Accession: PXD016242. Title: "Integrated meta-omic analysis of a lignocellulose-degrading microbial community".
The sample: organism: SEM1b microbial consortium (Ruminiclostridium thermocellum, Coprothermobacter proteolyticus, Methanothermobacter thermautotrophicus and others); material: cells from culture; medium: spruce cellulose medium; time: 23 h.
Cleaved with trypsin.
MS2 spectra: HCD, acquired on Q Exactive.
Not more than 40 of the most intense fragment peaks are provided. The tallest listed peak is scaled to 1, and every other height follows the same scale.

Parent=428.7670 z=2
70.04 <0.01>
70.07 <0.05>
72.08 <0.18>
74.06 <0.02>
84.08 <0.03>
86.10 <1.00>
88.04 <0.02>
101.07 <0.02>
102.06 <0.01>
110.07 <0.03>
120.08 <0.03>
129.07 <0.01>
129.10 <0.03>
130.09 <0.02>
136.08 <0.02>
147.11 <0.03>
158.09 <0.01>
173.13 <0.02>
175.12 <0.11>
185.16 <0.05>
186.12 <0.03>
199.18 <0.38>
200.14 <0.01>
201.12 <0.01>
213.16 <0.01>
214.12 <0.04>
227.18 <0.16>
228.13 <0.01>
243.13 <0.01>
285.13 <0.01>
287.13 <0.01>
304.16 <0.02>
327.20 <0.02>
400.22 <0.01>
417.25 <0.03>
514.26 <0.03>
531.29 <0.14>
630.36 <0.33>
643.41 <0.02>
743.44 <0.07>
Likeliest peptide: LLVNLER
Match confidence: 99%
PTMs: none | Monoisotopic mass: 855.5178 Da | Explained intensity: 88% | Cleavages seen: 6 of 6 | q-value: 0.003 | Protein's organism: Acetivibrio thermocellus | Residues whose order the peaks leave open: none
Annotated peaks: 72.08 imm V, 86.10 imm L/I, 102.06 imm E, 158.09 y1-NH3, 175.12 y1, 185.16 internal-LV-CO, 186.12 internal-VN-CO, 199.18 a2, 200.14 internal-NL-CO, 213.16 internal-LV, 214.12 internal-VN, 227.18 b2, 228.13 internal-NL, 243.13 internal-LE, 287.13 y2-NH3, 304.16 y2, 327.20 internal-LVN, 400.22 y3-NH3, 417.25 y3, 514.26 y4-NH3, 531.29 y4, 630.36 y5, 743.44 y6